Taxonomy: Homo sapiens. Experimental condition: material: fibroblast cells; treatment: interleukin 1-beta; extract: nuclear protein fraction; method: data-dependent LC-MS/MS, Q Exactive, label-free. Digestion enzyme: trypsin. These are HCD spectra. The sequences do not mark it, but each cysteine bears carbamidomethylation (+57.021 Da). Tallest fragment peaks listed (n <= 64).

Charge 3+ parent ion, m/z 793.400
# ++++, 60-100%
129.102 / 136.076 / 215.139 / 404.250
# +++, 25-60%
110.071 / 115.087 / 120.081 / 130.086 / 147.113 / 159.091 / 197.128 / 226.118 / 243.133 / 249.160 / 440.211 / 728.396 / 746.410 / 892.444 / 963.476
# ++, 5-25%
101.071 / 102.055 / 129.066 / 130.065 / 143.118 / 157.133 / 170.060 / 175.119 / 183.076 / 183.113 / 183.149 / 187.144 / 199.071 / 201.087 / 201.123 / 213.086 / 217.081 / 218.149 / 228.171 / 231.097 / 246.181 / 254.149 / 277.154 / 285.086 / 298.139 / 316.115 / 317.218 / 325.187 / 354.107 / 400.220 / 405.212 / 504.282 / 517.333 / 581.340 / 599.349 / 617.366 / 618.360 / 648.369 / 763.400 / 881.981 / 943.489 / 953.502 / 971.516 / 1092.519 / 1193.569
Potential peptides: {"EIVKFEPQVDTEAEDMISAVK": 0.99}
PTMs: none
Calculated mass: 2377.1723 Da
Share of listed intensity explained: 66%
Cleavages seen: 15 of 20
Taxon: Homo sapiens
Order not fixed by the main ion series: E1-I2, V3-F5, P7-Q8, V9-D10
Peak labels:
101.071	Q immonium
102.055	a(1)
120.081	F immonium
129.102	y(1)-H2O
130.086	y(1)-NH3
147.113	y(1)
183.076	int EA-H2O
183.113	int IS-H2O
199.071	int DT-H2O
201.087	int EA
201.123	int IS
213.086	int TE-H2O
215.139	a(2)
217.081	int DT
226.118	int PQ
228.171	y(2)-H2O
231.097	int TE
243.133	b(2)
246.181	y(2)
316.115	int AED
317.218	y(3)
325.187	int PQV
404.250	y(4)
405.212	int KFE
440.211	int PQVD
504.282	int VKFE
517.333	y(5)
599.349	b(5)-H2O
617.366	b(5)
648.369	y(6)
728.396	b(6)-H2O
746.410	b(6)
763.400	y(7)
892.444	y(8)
953.502	b(8)-H2O
963.476	y(9)
971.516	b(8)
1092.519	y(10)
1193.569	y(11)